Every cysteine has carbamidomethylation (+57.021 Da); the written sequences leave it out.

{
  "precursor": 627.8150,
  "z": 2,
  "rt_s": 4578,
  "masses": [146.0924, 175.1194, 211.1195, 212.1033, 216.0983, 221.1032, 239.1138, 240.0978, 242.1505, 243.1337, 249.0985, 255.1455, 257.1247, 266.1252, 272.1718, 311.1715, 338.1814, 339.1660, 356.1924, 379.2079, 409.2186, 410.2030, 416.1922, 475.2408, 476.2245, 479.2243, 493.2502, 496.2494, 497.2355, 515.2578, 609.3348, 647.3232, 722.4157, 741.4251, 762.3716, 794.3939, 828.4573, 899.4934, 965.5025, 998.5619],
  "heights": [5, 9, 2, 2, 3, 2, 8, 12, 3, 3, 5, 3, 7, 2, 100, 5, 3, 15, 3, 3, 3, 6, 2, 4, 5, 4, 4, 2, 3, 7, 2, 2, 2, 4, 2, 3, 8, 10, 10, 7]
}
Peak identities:
242.1505 y2-H2O
243.1337 y2-NH3
249.0985 b2-NH3
266.1252 b2
379.2079 b3
475.2408 b4-H2O
476.2245 b4-NH3
493.2502 b4
647.3232 b6
762.3716 y7
794.3939 b7
Peptide: QHLNPGFNSQL
Certainty: fairly confident, 90%
Modifications: none
Formula: C55H83N17O17
Backbone bonds with an ion: 5 of 10
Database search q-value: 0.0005
Protein match: Bile acid-CoA:amino acid N-acyltransferase (Baat, Q63276)
Location: 410-420
Taxon: Rattus norvegicus
Measured neutral mass: 1253.615 Da
Residues the ladder does not order: Q1-H2, P5-G6, N8-L11

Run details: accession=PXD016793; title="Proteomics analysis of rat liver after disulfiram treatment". The origin of the sample is Rattus norvegicus. Sample conditions: strain: Sprague-Dawley; material: liver; treatment: disulfiram; dose: 100 mg/kg body weight; medium: standard diet; time: 12 weeks. Cleavage enzyme: trypsin. Peptides were fragmented with HCD and the spectra were recorded on Q Exactive.